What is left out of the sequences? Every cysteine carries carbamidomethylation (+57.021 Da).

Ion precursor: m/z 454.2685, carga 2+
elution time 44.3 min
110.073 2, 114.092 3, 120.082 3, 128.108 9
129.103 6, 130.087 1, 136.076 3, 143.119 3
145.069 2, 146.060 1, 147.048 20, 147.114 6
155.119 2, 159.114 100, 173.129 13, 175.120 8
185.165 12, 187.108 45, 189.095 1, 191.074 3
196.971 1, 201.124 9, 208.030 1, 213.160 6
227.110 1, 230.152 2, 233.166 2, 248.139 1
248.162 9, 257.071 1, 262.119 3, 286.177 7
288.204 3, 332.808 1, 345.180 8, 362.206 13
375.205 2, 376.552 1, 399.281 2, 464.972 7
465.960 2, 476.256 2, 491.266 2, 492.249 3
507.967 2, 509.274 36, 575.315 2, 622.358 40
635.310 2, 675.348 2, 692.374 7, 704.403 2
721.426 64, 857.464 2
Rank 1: SVVLFNTK
How sure: almost certain
Alternatives: nothing close
PTMs: none; Elemental formula: C42H70N10O12; Precursor error: +5.5 ppm; Cleavages seen: 6 of 7; Species: Homo sapiens
Peak annotations:
imm(F) 120.08
y1-H2O 129.10
y1-NH3 130.09
y1 147.11
a2 159.11
int. VL-CO 185.17
b2 187.11
int. VL 213.16
y2-H2O 230.15
y2 248.16
int. FN 262.12
b3 286.18
y3-NH3 345.18
y3 362.21
int. LFN 375.21
y4-H2O 491.27
y4-NH3 492.25
y4 509.27
y5 622.36
y6-NH3 704.40
y6 721.43

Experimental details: The sample was obtained from Homo sapiens. The data were collected using HCD fragmentation.